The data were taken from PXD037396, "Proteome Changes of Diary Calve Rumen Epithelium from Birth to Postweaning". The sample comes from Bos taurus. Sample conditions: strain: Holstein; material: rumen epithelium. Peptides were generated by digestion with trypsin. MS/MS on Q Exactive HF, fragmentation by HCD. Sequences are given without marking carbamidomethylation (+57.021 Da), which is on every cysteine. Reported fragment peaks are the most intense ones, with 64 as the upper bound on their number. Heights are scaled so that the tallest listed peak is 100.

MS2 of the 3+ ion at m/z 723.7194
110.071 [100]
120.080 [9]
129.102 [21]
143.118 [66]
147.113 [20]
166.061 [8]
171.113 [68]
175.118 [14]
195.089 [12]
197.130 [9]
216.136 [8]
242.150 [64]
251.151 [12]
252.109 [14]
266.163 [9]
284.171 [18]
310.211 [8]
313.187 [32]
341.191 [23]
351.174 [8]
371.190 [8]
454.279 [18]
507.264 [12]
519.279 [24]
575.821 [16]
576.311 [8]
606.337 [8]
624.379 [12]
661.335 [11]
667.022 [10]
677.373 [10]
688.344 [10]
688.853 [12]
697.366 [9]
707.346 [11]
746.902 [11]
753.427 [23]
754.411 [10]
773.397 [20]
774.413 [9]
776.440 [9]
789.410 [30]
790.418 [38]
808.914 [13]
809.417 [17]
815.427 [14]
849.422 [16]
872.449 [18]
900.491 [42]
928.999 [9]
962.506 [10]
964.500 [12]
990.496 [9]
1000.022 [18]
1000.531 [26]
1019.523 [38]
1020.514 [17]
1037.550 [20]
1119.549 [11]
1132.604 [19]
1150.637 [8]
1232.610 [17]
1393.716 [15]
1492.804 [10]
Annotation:
147.113 → y1 +K
284.171 → y2 +H
341.191 → y3 +G
454.279 → y4 +I
624.379 → y6 +AV
753.427 → y7 +E
900.491 → y8 +F
1037.550 → y9 +H
519.279 → y9(2+)
1150.637 → y10 +I
575.821 → y10(2+)
1393.716 → y12 +QD
697.366 → y12(2+)
1492.804 → y13 +V
746.902 → y13(2+)
815.427 → y14(2+) +H
872.449 → y15(2+) +N
928.999 → y16(2+) +I
964.500 → y17(2+) +A
1000.022 → y18(2+) +A
667.022 → y18(3+)
171.113 → b2 +AV
242.150 → b3 +A
313.187 → b4 +A
677.373 → b7 +INH
776.440 → b8 +V
1019.523 → b10 +QD
1132.604 → b11 +I
773.397 → b14(2+) +HFE
808.914 → b15(2+) +A
129.102 → y1-H2O
266.163 → y2-H2O
1020.514 → y9-NH3
688.853 → y12-NH3(2+)
143.118 → a2
195.089 → internal GH
251.151 → internal IH
252.109 → internal NH
110.071 → immonium H
120.080 → immonium F
809.417 → b15(2+) M+1
1000.531 → y18(2+) M+1
Candidate: AVAAINHVQDIHFEAVIGHK
Posterior probability: 0.99
Not ruled out: none
PTMs: none | Elemental formula: C98H153N29O27 | Error: -5.8 ppm | Explained intensity: 77% | Species: Bos taurus | Order taken from the database: A1-V2, Q9-D10